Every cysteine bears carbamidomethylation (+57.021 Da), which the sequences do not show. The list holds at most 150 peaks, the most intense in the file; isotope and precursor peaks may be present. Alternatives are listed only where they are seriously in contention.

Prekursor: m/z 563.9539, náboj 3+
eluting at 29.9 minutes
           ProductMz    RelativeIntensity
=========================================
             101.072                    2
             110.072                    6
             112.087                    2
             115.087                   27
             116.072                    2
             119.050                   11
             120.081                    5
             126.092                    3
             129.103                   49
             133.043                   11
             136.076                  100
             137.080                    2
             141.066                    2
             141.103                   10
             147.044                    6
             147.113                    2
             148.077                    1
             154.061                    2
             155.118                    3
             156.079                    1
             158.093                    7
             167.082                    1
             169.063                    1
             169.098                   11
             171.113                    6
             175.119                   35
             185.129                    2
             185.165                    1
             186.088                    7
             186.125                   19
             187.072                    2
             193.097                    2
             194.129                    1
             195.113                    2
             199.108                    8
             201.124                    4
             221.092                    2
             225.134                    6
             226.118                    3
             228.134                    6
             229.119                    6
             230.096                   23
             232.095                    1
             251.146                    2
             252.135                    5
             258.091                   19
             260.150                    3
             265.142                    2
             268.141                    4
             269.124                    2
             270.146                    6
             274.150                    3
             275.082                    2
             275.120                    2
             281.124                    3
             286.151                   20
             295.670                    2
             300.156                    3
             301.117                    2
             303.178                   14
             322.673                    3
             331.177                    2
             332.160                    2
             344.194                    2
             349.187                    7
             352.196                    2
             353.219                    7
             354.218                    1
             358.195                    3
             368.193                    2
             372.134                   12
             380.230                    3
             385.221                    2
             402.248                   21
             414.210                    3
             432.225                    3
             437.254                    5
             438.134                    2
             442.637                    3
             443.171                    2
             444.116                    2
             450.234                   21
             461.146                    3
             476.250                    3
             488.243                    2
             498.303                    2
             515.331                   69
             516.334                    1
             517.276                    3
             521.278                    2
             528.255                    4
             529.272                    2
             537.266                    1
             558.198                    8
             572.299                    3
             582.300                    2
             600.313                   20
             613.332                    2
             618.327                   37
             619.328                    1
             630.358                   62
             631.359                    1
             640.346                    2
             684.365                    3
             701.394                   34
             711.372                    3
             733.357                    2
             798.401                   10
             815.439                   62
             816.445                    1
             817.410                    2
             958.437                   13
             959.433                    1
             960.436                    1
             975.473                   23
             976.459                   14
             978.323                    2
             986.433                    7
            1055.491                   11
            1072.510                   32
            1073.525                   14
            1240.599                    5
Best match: YGKTPAPCNADLVQR
Est. probability: 0.99
Alternative assignments: none found
Mods: only the fixed ones; Calculated monoisotopic mass: 1688.8304 Da; Error: +5.6 ppm; Matched intensity: 76%; Cleavages seen: 13 of 14
Identified fragments: 136.08 immonium Y; 515.33 y4; 630.36 y5; 815.44 y7; 618.33 b6; 175.12 y1; 701.39 y6; 1072.51 y9; 230.10 int PC-CO; 975.47 y8; 402.25 y3; 450.23 b4; 286.15 y2-NH3; 600.31 b6-H2O; 258.09 int PC; 186.13 int GK; 303.18 y2; 958.44 y8-NH3; 372.13 int PCN; 169.10 int PA; 133.04 immonium C(cam); 1055.49 y9-NH3; 798.40 y7-NH3; 141.10 int PA-CO; 558.20 int PCNAD; 199.11 int TP; 349.19 b3; 186.09 int NA; 158.09 y1-NH3; 171.11 int TP-CO; 228.13 int VQ; 229.12 int DL; 270.15 int TPA; 252.14 int TPA-H2O; 1240.60 y11; 528.26 y9-NH3++; 201.12 int DL-CO; 432.23 b4-H2O; 358.20 b7++; 684.37 y6-NH3; 461.15 int CNAD; 300.16 int ADL; 274.15 b5++; 221.09 b2; 275.08 int CN; 385.22 y3-NH3; 137.08 immonium Y 13C; 498.30 y4-NH3; 265.14 b5-H2O++; 193.10 a2; 488.24 y8++; 613.33 y5-NH3; 112.09 immonium R-NH3; 332.16 b3-NH3; 301.12 int NAD; 529.27 b5-H2O; 443.17 int APCN; 187.07 int AD; 101.07 immonium Q; 331.18 b3-H2O; 816.45 y7 13C; 516.33 y4 13C; 959.43 y8-NH3 13C; 631.36 y5 13C; 960.44 y8-NH3 13C2; 619.33 b6 13C

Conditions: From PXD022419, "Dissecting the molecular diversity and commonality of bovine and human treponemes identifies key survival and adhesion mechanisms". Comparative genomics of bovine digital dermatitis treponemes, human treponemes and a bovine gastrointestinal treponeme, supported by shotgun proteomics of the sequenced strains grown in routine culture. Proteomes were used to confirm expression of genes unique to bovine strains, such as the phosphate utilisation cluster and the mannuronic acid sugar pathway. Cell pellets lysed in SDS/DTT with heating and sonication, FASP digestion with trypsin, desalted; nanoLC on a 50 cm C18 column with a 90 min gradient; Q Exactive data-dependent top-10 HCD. The sample: material: cell pellet. Digestion protease: trypsin. Acquired on Q Exactive.